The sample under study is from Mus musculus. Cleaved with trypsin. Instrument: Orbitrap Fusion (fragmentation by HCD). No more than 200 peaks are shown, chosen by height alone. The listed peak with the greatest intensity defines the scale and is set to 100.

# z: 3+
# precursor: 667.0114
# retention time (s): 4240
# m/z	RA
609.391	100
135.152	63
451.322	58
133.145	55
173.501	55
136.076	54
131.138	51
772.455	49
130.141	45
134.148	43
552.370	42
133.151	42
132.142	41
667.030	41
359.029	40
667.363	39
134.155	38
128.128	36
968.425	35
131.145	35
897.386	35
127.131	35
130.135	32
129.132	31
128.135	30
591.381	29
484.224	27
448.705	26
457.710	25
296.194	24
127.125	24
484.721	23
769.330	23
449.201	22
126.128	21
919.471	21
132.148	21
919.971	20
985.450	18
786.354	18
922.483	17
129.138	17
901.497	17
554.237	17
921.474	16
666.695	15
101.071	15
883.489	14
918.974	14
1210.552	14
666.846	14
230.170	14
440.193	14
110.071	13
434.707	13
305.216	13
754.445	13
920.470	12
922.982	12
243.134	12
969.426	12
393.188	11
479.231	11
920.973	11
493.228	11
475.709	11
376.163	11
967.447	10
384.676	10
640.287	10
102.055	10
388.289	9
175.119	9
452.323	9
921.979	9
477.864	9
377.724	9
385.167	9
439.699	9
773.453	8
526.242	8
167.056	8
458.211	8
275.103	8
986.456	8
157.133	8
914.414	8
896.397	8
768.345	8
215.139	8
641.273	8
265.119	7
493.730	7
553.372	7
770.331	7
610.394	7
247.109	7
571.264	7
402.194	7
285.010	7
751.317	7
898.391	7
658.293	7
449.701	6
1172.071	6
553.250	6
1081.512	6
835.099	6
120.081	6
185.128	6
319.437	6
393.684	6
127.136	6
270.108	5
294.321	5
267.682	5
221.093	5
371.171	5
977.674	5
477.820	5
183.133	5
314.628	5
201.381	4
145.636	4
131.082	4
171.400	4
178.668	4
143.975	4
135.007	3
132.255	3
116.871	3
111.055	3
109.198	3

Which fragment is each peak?
a1 101.071, imm(E) 102.055, imm(H) 110.071, imm(F) 120.081, reporter 126.128, reporter 127.125, reporter 127.131, reporter 127.136, reporter 128.128, reporter 128.135, reporter 129.132, reporter 129.138, reporter 130.135, reporter 130.141, reporter 131.138, reporter 131.145, reporter 132.142, reporter 132.148, reporter 133.145, reporter 133.151, reporter 134.148, reporter 134.155, reporter 135.152, imm(Y) 136.076, AL-CO internal 157.133, AL internal 185.128, LE-CO internal 215.139, YG internal 221.093, LE internal 243.134, y2-H2O++ 267.682, b3-NH3 270.108, y3-H2O++ 296.194, whole tag 305.216, y4-H2O++ 377.724, b7-H2O++ 384.676, b7-NH3++ 385.167, b7++ 393.684, b8-H2O++ 448.705, b8-NH3++ 449.201, b8-NH3++ iso1 449.701, y1 451.322, y1 iso1 452.323, b8++ 457.710, b8++ iso1 458.211, b9-H2O++ 484.224, b9-H2O++ iso1 484.721, b9++ 493.228, b9++ iso1 493.730, y2 552.370, b5-H2O 553.250, y2 iso1 553.372, b5-NH3 554.237, b5 571.264, y3-H2O 591.381, y3 609.391, y3 iso1 610.394, b6-H2O 640.287, b6-NH3 641.273, b6 658.293, y4-H2O 754.445, b7-H2O 768.345, b7-NH3 769.330, b7-NH3 iso1 770.331, y4 772.455, y4 iso1 773.453, b7 786.354, y5-H2O 883.489, b8-H2O 896.397, b8-NH3 897.386, b8-NH3 iso1 898.391, y5 901.497, b8 914.414, b9-H2O 967.447, b9-NH3 968.425, b9-NH3 iso1 969.426, b9 985.450, b9 iso1 986.456, b10-NH3 1081.512, b11-NH3 1210.552

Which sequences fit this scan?
QGTFHSQQALEYGTK[TMTpro], probability 99%